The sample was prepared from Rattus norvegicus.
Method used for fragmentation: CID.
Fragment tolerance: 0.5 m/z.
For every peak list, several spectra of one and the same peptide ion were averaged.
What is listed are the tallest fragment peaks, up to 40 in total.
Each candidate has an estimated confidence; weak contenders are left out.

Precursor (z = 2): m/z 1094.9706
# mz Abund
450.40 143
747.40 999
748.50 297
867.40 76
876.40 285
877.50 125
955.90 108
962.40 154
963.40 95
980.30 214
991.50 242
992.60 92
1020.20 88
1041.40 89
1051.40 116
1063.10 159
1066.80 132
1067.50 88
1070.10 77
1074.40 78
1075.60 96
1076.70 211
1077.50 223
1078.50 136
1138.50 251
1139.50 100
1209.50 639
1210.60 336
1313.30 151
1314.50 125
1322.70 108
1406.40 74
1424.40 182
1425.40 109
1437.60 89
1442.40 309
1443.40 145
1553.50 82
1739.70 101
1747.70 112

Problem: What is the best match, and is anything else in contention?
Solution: FTDASDDDIAM[Oxidation]DEPSLQFR
Match confidence: 99%

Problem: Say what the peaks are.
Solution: y(3) at 450.40, y(6) at 747.40, y(6) 13C at 748.50, b(8) at 867.40, y(7) at 876.40, y(7) 13C at 877.50, b(9)-18 at 962.40, b(9)-18 13C at 963.40, b(9) at 980.30, y(8) at 991.50, y(8) 13C at 992.60, b(10) at 1051.40, y(9) at 1138.50, y(9) 13C at 1139.50, y(10) at 1209.50, y(10) 13C at 1210.60, y(11) at 1322.70, b(13)-18 at 1424.40, b(13)-18 13C at 1425.40, y(12) at 1437.60, b(13) at 1442.40, b(13) 13C at 1443.40, b(16) at 1739.70

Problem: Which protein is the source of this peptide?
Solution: FERM domain-containing protein 8 (Frmd8, Q5U2R3), residues 108 to 126.

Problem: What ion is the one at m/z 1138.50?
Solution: The peak at m/z 1138.50 is assigned to y(9), which represents the last 9 residues (MDEPSLQFR), charge 1+.

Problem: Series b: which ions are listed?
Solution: b8, b9, b10, b13 and b16.

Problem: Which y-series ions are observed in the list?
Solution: y3, y6, y7, y8, y9, y10, y11 and y12.